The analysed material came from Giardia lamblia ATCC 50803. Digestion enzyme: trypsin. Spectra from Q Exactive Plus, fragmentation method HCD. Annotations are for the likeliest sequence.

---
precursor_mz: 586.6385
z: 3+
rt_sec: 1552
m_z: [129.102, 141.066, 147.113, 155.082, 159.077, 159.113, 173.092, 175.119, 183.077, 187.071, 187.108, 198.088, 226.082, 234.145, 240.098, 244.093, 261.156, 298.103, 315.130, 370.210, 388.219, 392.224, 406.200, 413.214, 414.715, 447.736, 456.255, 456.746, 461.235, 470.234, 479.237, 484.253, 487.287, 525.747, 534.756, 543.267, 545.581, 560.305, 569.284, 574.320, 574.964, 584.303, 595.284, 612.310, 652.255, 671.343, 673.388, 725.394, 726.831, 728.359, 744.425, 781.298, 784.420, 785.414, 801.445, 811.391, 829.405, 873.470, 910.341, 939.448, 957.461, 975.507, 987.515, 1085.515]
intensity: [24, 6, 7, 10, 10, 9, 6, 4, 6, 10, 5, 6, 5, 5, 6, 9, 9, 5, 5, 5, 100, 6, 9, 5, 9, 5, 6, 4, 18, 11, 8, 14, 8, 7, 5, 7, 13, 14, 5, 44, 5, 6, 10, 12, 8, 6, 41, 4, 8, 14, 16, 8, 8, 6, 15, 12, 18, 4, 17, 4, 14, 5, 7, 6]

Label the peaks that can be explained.
129.102 -> y1-H2O, 141.066 -> int. GT-H2O, 147.113 -> y1, 155.082 -> int. PG, 159.077 -> int. GT, 159.113 -> int. VS-CO, 187.108 -> int. VS, 234.145 -> y2, 370.210 -> y4-H2O, 388.219 -> y4, 392.224 -> y8-H2O(2+), 406.200 -> b9-H2O(2+), 456.255 -> y9-H2O(2+), 456.746 -> y9-NH3(2+), 470.234 -> b10-H2O(2+), 479.237 -> b10(2+), 487.287 -> y5, 534.756 -> b11-NH3(2+), 543.267 -> b11(2+), 574.320 -> y6, 584.303 -> b6, 673.388 -> y7, 728.359 -> b8, 784.420 -> y8-NH3, 801.445 -> y8, 811.391 -> b9-H2O, 829.405 -> b9, 939.448 -> b10-H2O, 957.461 -> b10, 1085.515 -> b11

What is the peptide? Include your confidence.
- KPGAETSGTQQVSVPGSK (prob. 0.99)
Likely co-fragmented peptide: GENEALVAENK, charge 2, m/z 587.29; its peaks: 187.071 -> b2, 261.156 -> y2, 461.235 -> y4, 560.305 -> y5, 744.425 -> y7, 873.470 -> y8, 987.515 -> y9